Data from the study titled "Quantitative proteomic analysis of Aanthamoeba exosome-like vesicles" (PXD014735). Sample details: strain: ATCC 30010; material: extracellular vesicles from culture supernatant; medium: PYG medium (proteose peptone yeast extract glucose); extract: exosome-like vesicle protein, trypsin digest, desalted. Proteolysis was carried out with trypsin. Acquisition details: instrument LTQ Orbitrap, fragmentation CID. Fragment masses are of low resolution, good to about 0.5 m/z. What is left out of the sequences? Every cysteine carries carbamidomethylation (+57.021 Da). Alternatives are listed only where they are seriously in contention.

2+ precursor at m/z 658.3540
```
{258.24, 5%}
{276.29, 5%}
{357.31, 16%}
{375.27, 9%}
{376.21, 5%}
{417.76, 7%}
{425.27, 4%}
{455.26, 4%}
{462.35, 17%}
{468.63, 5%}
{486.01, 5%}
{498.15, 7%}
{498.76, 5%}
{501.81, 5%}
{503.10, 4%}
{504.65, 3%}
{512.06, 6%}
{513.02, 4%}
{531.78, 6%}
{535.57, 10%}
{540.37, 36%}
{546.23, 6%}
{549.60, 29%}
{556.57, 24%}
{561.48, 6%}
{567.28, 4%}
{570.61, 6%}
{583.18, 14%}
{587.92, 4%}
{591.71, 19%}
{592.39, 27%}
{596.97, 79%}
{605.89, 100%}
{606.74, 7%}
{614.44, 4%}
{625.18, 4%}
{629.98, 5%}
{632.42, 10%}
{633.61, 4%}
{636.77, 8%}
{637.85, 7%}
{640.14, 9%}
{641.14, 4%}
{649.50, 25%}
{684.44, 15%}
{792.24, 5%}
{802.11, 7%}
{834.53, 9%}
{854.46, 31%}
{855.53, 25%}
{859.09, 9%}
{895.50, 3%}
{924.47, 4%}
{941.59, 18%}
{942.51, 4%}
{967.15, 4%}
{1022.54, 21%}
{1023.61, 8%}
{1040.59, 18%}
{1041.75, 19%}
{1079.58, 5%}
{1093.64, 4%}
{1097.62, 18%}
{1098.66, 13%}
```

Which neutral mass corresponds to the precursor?
1314.693 Da, obtained as 2 × (m/z − 1.00728).

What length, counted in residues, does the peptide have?
14 residues.

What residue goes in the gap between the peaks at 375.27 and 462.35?
Measured gap 87.08 versus residue mass 87.03: a match to serine (S).

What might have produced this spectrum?
GFAHLASGLSVGLS, 0.99

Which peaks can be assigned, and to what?
  357.31 y4-H2O
  375.27 y4
  462.35 y5
  540.37 b12-H2O++
  556.57 y12++
  596.97 b13-H2O++
  605.89 b13++
  614.44 y7-H2O
  629.98 y13++
  632.42 y7
  633.61 y7 iso1
  649.50 precursor-H2O++
  684.44 b7
  854.46 b9
  941.59 b10
  942.51 b10 iso1
  1022.54 b11-H2O
  1023.61 b11-H2O iso1
  1040.59 y11 or b11
  1079.58 b12-H2O
  1093.64 y12-H2O
  1097.62 b12
  1098.66 b12 iso1

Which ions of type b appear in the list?
b7, b9, b10, b12 and b13.

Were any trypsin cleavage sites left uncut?
None present.

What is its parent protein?
V-type proton ATPase proteolipid subunit (ACA1_053290, L8H836), residues 101 to 114.

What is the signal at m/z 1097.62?
m/z 1097.62 corresponds to b12, i.e. the first 12 residues (GFAHLASGLSVG), charge 1+.